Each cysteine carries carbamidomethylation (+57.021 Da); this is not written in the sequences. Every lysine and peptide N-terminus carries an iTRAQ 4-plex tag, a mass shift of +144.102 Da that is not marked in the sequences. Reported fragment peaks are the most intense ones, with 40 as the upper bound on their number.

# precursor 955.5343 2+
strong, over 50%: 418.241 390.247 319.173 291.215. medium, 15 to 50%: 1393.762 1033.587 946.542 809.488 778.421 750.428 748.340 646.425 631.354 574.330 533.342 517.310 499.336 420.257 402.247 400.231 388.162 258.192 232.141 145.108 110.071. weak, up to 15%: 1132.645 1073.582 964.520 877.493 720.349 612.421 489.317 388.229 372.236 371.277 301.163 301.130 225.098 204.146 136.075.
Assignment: SSVVGGFVSHYLLEK (near certain, 99%)
PTMs: only the fixed ones; Elemental formula: C83[13C]6H140N20[15N]2O24; Cleavages seen: 14 of 14; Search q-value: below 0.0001; Precursor neutral mass: 1909.054 Da
Annotation: imm. H 110.071, imm. Y 136.075, cleaved tag 145.108, a1 204.146, internal SH 225.098, b1 232.141, y1 291.215, internal HY 301.130, b2-H2O 301.163, b2 319.173, internal SHY 388.162, a3 390.247, b3-H2O 400.231, y2-H2O 402.247, b3 418.241, y2 420.257, a4 489.317, b4 517.310, y3 533.342, b5 574.330, b6 631.354, y4 646.425, a7 750.428, b7 778.421, y5 809.488, b8 877.493, y6 946.542, b9 964.520, y7 1033.587, y8 1132.645, y11 1393.762

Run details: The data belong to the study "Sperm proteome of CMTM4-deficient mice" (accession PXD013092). The material is from Mus musculus. The sample: material: sperm; itraq mix: Cmtm4 knockout and wild type. Protease for the digest: trypsin. MS used: Q Exactive.